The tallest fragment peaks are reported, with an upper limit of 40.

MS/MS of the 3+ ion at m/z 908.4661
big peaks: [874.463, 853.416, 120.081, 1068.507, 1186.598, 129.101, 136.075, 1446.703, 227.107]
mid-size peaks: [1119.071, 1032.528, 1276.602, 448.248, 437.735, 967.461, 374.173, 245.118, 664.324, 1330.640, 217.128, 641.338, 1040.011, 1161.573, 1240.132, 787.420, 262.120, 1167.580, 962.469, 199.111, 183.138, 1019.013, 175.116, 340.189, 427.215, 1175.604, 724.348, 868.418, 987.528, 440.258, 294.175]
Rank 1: FPELSLLGPHSVGIDEGTPLTDSSVR, firm, 99%
PTMs: none
Error: -1.8 ppm
Matched intensity: 47%
Bonds covered: 13 of 25
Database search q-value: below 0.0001
Protein match: Histidine-rich glycoprotein (K4Q293)
Location: 671-696
Taxon: Gallus gallus
Neutral mass: 2722.376 Da
Fragment ions:
120.081 → imm F
175.116 → y1
340.189 → internal-PEL
374.173 → b3
427.215 → internal-PELS
437.735 → y8++
448.248 → y4
664.324 → y6
874.463 → y8
962.469 → y19++
1019.013 → y20++
1032.528 → y10
1119.071 → y22++
1161.573 → y11
1175.604 → y23++
1240.132 → y24++
1276.602 → y12
1446.703 → y14
Further peaks fit a co-eluting peptide: YFKPGMPFDLTVYVTNPDNSPAPR/3 at m/z 909.45, with y4 440.258, y6 641.338, b6 724.348, y8 853.416, y9 967.461, y10 1068.507, y12 1330.640

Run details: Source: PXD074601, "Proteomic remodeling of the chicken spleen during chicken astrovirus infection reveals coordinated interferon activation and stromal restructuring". The specimen is from Gallus gallus. Conditions of this sample: strain: specific-pathogen-free White Leghorn; material: spleen; time: 4 days post-infection. Proteins were cut into peptides with trypsin. Spectra from Q Exactive.